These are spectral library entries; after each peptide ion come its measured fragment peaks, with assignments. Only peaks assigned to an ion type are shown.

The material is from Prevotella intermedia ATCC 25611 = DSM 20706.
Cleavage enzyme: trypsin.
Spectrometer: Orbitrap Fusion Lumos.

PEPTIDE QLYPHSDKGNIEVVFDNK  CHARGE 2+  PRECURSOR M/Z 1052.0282
110.071; 0.151 immonium H / 120.080; 0.143 immonium F / 129.102; 0.478 y(1)-H2O / 130.086; 0.091 y(1)-NH3 / 136.075; 0.400 immonium Y /
147.113; 0.172 y(1) / 207.124; 0.240 int PH-CO / 214.155; 0.521 a(2) / 224.139; 0.232 b(2)-H2O / 225.098; 0.075 int HS /
225.124; 0.088 b(2)-NH3 / 235.107; 0.073 int FD-CO / 235.119; 0.484 int PH / 242.150; 0.602 b(2) / 244.129; 0.291 y(2)-NH3 /
247.144; 0.096 int VF / 261.156; 1.000 y(2) / 263.103; 0.088 int FD / 359.157; 0.145 y(3)-NH3 / 362.172; 0.095 int VFD /
376.183; 0.532 y(3) / 387.203; 0.234 b(3)-H2O / 388.186; 0.095 b(3)-NH3 / 398.181; 0.081 int YPH / 405.214; 0.365 b(3) /
437.178; 0.199 int PHSD / 505.241; 0.088 y(4)-H2O / 506.224; 0.089 y(4)-NH3 / 523.252; 0.941 y(4) / 565.276; 0.161 int PHSDK /
622.317; 0.542 y(5) / 639.324; 0.074 b(5) / 683.331; 0.145 b(12)-NH3++ / 709.332; 0.105 b(6)-NH3 / 721.388; 0.212 y(6) /
724.361; 0.103 y(13)-NH3++ / 732.866; 0.168 y(13)++ / 801.401; 0.184 y(14)++ / 824.360; 0.226 b(7)-NH3 / 841.412; 0.153 y(15)-NH3++ /
849.925; 0.379 y(15)++ / 850.429; 0.670 y(7) / 952.451; 0.172 b(8)-NH3 / 1043.022; 0.171 precursor-H2O++ / 1043.521; 0.511 precursor-NH3++ /
1123.523; 0.164 b(10)-NH3 / 1134.578; 0.154 y(10) / 1236.601; 0.125 b(11)-NH3 / 1262.678; 0.235 y(11) / 1365.644; 0.240 b(12)-NH3 /
1446.719; 0.075 y(13)-H2O / 1447.719; 0.112 y(13)-H2O 13C / 1463.733; 0.091 b(13)-H2O / 1464.727; 0.483 y(13) / 1481.739; 0.085 b(13) /
1563.789; 0.208 b(14)-NH3 / 1601.785; 0.140 y(14) / 1698.846; 0.212 y(15) / 1699.852; 0.249 y(15) 13C / 1710.859; 0.090 b(15)-NH3 /
1825.877; 0.097 b(16)-NH3
ID confidence: 99%

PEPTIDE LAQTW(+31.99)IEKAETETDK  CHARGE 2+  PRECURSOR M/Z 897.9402
101.071; 0.895 immonium Q / 129.102; 0.675 y(1)-H2O / 130.086; 0.349 y(1)-NH3 / 147.113; 0.684 y(1) / 157.133; 0.592 a(2) /
185.128; 0.464 b(2) / 200.103; 0.294 int AQ / 212.103; 0.269 int QT-H2O / 230.113; 0.201 int QT / 244.128; 0.157 y(2)-H2O /
262.140; 0.601 y(2) / 301.151; 0.162 int AQT / 313.187; 0.424 b(3) / 320.124; 0.227 int TW(+31.99) / 363.187; 0.673 y(3) /
396.225; 0.170 b(4)-H2O / 414.235; 0.177 b(4) / 430.233; 0.111 int KAET / 433.209; 0.191 int TW(+31.99)I / 474.220; 0.159 y(4)-H2O /
492.231; 0.363 y(4) / 562.248; 0.121 int TW(+31.99)IE / 593.277; 0.549 y(5) / 614.291; 0.123 b(5)-H2O / 632.307; 0.178 b(5) /
704.311; 0.129 y(6)-H2O / 722.321; 0.532 y(6) / 741.852; 0.233 y(12)++ / 775.349; 0.307 y(7)-H2O / 793.358; 1.000 y(7) /
796.874; 0.430 y(13)-H2O++ / 797.372; 0.833 y(13)-NH3++ / 805.880; 0.132 y(13)++ / 841.400; 0.295 y(14)++ / 888.940; 0.331 precursor-H2O++ /
903.441; 0.156 y(8)-H2O / 921.452; 0.792 y(8) / 1032.486; 0.355 y(9)-H2O / 1050.496; 0.891 y(9) / 1073.562; 0.157 b(9) /
1163.580; 0.639 y(10) / 1364.626; 0.419 y(11)-NH3 / 1381.651; 0.232 y(11) / 1382.651; 0.267 y(11) 13C / 1482.697; 0.448 y(12)
ID confidence: 90%

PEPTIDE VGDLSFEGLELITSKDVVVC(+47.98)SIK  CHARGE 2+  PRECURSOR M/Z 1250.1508
120.081; 0.104 immonium F / 129.102; 0.239 a(2) / 130.086; 0.142 y(1)-NH3 / 147.113; 0.592 y(1) / 173.128; 0.082 int LS-CO /
201.123; 0.059 int LS / 235.107; 0.059 int SF / 243.134; 0.052 int LE / 260.197; 0.417 y(2) / 272.124; 0.365 b(3) /
300.156; 0.076 int EGL / 314.171; 0.068 int DVV / 334.140; 0.069 int FEG / 347.229; 0.765 y(3) / 373.174; 0.072 int GDLS /
413.240; 0.122 int GLEL / 432.211; 0.053 int TSKD / 498.223; 1.000 y(4) / 597.292; 0.385 y(5) / 601.298; 0.089 b(6)-H2O /
696.359; 0.267 y(6) / 748.348; 0.067 b(7) / 795.431; 0.161 y(7) / 805.371; 0.085 b(8) / 918.458; 0.078 b(9) /
1038.551; 0.133 y(9) / 1047.503; 0.130 b(10) / 1125.582; 0.177 y(10) / 1142.568; 0.084 b(11)-H2O / 1160.580; 0.132 b(11) /
1226.632; 0.244 y(11) / 1339.709; 0.160 y(12) / 1452.794; 0.118 y(13) / 1581.858; 0.093 y(14) / 1704.861; 0.107 b(16) /
1803.952; 0.088 b(17)
ID confidence: 90%

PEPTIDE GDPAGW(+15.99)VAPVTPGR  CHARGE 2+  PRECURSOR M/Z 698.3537
141.102; 0.141 int PA-CO / 169.097; 0.255 int PA / 173.055; 0.030 b(2) / 175.119; 0.076 y(1) / 197.128; 0.022 int PV /
201.123; 0.022 int VT / 226.118; 0.166 int PAG / 260.103; 0.071 int GW(+15.99) / 270.108; 0.116 b(3) / 284.124; 0.031 int DPA /
298.176; 0.033 int PVT / 312.166; 0.109 y(3)-NH3 / 313.150; 0.027 a(4) / 323.134; 0.025 b(4)-H2O / 329.193; 0.263 y(3) /
331.140; 0.036 int AGW(+15.99) / 341.145; 0.066 b(4) / 359.171; 0.035 int GW(+15.99)V / 398.167; 0.151 b(5) / 428.192; 0.374 int PAGW(+15.99) /
430.205; 0.030 int AGW(+15.99)V / 430.241; 0.123 y(4) / 490.769; 0.251 y(9)-H2O++ / 527.261; 0.089 int PAGW(+15.99)V / 529.308; 0.036 y(5) /
582.230; 0.033 b(6)-H2O / 598.298; 0.059 int PAGW(+15.99)VA / 600.241; 0.081 b(6) / 603.324; 0.024 y(12)-H2O++ / 609.336; 0.038 y(6)-NH3 /
612.330; 0.064 y(12)++ / 626.361; 1.000 y(6) / 679.386; 0.039 y(7)-H2O / 680.376; 0.028 y(7)-NH3 / 681.296; 0.031 b(7)-H2O /
689.347; 0.024 precursor-H2O++ / 752.331; 0.022 b(8)-H2O / 770.345; 0.060 b(8) / 796.466; 0.506 y(8) / 980.529; 0.183 y(9)-H2O /
998.539; 0.189 y(9) / 1037.550; 0.096 y(10)-H2O / 1055.561; 0.410 y(10) / 1126.598; 0.120 y(11) / 1223.652; 0.023 y(12)
ID confidence: 90%

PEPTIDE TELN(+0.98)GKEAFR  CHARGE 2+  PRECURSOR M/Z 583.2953
84.080; 0.120 immonium K-NH3 / 86.096; 0.189 immonium L/I / 102.055; 0.029 immonium E / 120.080; 0.062 immonium F / 158.092; 0.043 y(1)-NH3 /
175.119; 0.231 y(1) / 186.123; 0.042 int GK / 203.102; 0.582 a(2) / 213.087; 0.043 b(2)-H2O / 231.097; 1.000 b(2) /
240.135; 0.036 int KE-H2O / 258.144; 0.035 int KE / 301.150; 0.037 int N(+0.98)GK / 322.187; 0.039 y(2) / 326.171; 0.045 b(3)-H2O /
344.181; 0.064 b(3) / 354.195; 0.119 y(6)++ / 393.224; 0.108 y(3) / 402.704; 0.028 y(7)-H2O++ / 411.709; 0.385 y(7)++ /
459.209; 0.030 b(4) / 459.245; 0.059 y(8)-H2O++ / 468.251; 0.477 y(8)++ / 522.267; 0.205 y(4) / 523.766; 0.081 y(9)-H2O++ /
532.772; 0.066 y(9)++ / 533.273; 0.077 y(9)++ 13C / 574.286; 0.113 precursor-H2O++ / 650.363; 0.064 y(5) / 707.383; 0.545 y(6) /
804.400; 0.061 y(7)-H2O / 805.391; 0.078 y(7)-NH3 / 822.409; 0.946 y(7) / 917.481; 0.039 y(8)-H2O / 918.470; 0.033 y(8)-NH3 /
935.493; 0.578 y(8) / 1064.532; 0.036 y(9)
ID confidence: 99%